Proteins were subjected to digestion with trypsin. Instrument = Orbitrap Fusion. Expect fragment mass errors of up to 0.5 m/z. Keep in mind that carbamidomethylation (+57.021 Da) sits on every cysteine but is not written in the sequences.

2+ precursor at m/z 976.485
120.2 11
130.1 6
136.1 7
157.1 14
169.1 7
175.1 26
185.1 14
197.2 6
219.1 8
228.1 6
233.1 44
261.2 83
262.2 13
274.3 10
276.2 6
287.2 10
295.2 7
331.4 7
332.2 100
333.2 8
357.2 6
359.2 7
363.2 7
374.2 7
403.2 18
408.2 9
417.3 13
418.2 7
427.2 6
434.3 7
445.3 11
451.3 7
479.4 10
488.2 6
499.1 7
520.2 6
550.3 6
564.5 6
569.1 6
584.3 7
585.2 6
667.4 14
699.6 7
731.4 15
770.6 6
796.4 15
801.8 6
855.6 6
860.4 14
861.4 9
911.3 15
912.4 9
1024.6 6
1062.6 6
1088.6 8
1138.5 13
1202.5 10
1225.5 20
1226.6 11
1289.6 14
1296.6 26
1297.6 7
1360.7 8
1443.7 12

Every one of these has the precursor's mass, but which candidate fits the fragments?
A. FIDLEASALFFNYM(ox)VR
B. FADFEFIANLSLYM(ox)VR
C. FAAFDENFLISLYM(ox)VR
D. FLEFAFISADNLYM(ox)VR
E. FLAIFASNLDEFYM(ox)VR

Candidate E, FLAIFASNLDEFYM(ox)VR. Matches among the b and y ions: 5 for A, 4 for B, 4 for C, 5 for D and 12 for E.

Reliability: very high, 99%
Peak identities:
b3: 332.2
b2: 261.2
a2: 233.1
y1: 175.1
y3-H2O: 403.2
y5: 731.4
y10: 1289.6
y1-H2O: 157.1
y6: 860.4
a4: 417.3
b4: 445.3
y2: 274.3
y9: 1202.5
y6 M+1: 861.4
y8: 1088.6
y11: 1360.7
Imm-Y: 136.1
y4: 584.3
a5: 564.5
b4-H2O: 427.2